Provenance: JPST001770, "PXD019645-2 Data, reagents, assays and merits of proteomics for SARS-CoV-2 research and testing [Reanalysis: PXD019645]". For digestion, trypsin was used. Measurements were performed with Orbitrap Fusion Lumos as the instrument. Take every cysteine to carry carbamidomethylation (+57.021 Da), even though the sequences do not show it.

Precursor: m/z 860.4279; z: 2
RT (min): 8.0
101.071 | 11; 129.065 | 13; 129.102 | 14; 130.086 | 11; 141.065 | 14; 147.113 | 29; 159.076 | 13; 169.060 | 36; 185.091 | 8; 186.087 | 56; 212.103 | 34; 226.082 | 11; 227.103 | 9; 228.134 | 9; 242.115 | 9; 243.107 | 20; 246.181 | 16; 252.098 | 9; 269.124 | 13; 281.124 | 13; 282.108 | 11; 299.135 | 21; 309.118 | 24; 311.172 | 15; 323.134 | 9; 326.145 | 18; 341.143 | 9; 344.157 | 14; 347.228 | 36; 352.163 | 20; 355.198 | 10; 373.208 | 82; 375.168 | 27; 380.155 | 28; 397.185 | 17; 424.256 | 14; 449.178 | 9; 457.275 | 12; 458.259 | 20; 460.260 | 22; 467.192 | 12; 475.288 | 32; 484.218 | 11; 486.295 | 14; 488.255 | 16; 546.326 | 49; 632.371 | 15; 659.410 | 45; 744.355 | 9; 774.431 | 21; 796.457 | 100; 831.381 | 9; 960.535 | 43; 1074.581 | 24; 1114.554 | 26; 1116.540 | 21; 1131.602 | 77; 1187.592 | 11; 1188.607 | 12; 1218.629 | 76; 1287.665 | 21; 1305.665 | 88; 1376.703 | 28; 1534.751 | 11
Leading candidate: GQGTASSGNVSDLAQTVK (99%)
Monoisotopic mass: 1718.8435 Da
Precursor error: -1.3 ppm
Matched intensity: 56%
Bonds covered: 15 of 17
Neutral mass: 1718.841 Da
Peak annotations: 101.071 imm(Q); 129.102 y1-H2O; 130.086 y1-NH3; 141.065 int GT-H2O; 147.113 y1; 159.076 int GT; 169.060 b2-NH3; 186.087 b2; 226.082 b3-NH3; 243.107 b3; 246.181 y2; 326.145 b4-H2O; 344.157 b4; 347.228 y3; 397.185 b5-H2O; 457.275 y4-H2O; 458.259 y4-NH3; 475.288 y4; 484.218 b6-H2O; 546.326 y5; 659.410 y6; 774.431 y7; 960.535 y9; 1074.581 y10; 1131.602 y11; 1218.629 y12; 1287.665 y13-H2O; 1305.665 y13; 1376.703 y14